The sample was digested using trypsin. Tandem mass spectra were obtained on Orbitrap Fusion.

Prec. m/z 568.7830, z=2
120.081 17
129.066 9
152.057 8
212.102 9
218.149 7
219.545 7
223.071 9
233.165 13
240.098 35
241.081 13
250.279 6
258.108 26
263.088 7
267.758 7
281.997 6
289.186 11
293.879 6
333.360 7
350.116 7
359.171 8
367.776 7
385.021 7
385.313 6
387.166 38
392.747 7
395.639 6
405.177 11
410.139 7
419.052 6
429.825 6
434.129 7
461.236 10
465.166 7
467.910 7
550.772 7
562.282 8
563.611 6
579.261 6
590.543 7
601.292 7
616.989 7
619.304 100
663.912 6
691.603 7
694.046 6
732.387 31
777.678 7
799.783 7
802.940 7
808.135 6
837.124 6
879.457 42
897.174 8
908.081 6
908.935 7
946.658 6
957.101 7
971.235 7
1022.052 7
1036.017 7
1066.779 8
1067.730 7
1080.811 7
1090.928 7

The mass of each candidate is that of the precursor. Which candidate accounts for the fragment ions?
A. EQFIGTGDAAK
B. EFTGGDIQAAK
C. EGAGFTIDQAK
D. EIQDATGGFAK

EQFIGTGDAAK, labeled A. Matched b and y fragment ions: 9 for A, 2 for B, 4 for C and 1 for D.

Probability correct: 0.99
Matched peaks: 619.304 = y7, 879.457 = y9, 387.166 = b3-H2O, 240.098 = b2-H2O, 732.387 = y8, 258.108 = b2, 120.081 = immonium F, 241.081 = b2-NH3, 405.177 = b3, 289.186 = y3, 461.236 = y5, 562.282 = y6, 218.149 = y2, 601.292 = y7-H2O